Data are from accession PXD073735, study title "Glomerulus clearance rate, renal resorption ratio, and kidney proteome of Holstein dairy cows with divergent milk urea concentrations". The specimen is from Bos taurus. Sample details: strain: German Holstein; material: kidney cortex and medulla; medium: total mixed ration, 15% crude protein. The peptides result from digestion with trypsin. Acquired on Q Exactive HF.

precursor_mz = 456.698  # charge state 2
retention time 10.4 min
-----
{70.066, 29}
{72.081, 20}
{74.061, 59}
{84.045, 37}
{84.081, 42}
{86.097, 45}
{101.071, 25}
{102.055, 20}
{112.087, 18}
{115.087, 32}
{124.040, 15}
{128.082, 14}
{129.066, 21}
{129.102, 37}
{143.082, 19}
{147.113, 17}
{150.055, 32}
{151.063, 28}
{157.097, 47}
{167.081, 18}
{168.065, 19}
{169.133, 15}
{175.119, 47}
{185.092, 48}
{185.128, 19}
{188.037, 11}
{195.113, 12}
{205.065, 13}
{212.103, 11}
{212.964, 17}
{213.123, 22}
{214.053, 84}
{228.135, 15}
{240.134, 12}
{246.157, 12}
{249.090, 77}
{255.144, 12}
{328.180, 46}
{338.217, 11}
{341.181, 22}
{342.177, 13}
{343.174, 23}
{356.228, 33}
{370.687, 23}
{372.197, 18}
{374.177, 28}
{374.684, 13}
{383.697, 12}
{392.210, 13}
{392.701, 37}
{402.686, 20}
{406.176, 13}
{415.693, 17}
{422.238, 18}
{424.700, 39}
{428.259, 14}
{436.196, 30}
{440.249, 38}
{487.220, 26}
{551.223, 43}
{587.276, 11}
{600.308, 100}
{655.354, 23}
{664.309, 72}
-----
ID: TM(ox)LDNM(ox)R - 99%
Formula: C34H61N11O14S2
Matched intensity: 36%
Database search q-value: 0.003
Protein: Secernin-3 (SCRN3, Q17QS0)
Protein's organism: Bos taurus
Order not fixed by the main ion series: N5-M6
Interpreted peaks: [(74.061, "a1"), (86.097, "imm L/I"), (112.087, "imm R-NH3"), (175.119, "y1"), (185.092, "b2-CH4SO"), (249.090, "b2"), (372.197, "y3-CH4SO"), (374.177, "y6-CH4SO^2"), (406.176, "y6^2"), (424.700, "precursor-CH4SO^2"), (436.196, "y3"), (551.223, "y4"), (600.308, "y5-CH4SO"), (664.309, "y5")]